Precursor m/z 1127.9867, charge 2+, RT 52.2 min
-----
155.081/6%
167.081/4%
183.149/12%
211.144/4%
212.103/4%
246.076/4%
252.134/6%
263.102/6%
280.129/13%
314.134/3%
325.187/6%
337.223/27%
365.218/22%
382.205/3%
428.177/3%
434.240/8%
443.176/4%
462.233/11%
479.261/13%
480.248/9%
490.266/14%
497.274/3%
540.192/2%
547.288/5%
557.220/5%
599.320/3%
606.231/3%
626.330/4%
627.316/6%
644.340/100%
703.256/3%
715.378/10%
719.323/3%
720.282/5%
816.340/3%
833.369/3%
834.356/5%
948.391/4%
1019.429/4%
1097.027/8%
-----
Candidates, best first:
1) NPTDEYLDAMM(+15.99)NEAPGPINF | uncertain
2) NPTDEYLDAM(+15.99)MNEAPGPINF | uncertain
The peaks do not settle the modification site.
Protein match: Myosin regulatory light chain 12A (MYL12A, P19105) | Residues: 63-82 | Protein's organism: Homo sapiens | Neutral mass: 2253.959 Da
Matched peaks (best match):
PG internal 155.081
PI-CO internal 183.149
PI internal 211.144
b2 212.103
PGP internal 252.134
y2-NH3 263.102
y2 280.129
PTD internal 314.134
PIN internal 325.187
PGPI internal 365.218
GPIN internal 382.205
b4 428.177
PTDE internal 443.176
PGPIN internal 479.261
y4 490.266
b5-NH3 540.192
y5 547.288
b5 557.220
y6-NH3 627.316
y6 644.340
b6-NH3 703.256
y7 715.378
PTDEYL internal 719.323
b6 720.282
b7-NH3 816.340
b7 833.369
b8 948.391
b9 1019.429

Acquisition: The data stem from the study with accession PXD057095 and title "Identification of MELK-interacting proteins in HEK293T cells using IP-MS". The sample under study is from Homo sapiens. The sample: strain: HEK293T; material: cell lysate; extract: anti-FLAG immunoprecipitate, 3×FLAG peptide eluate; time: 48 h after transfection. Cleaved with trypsin. MS2 spectra: HCD, acquired on Q Exactive HF.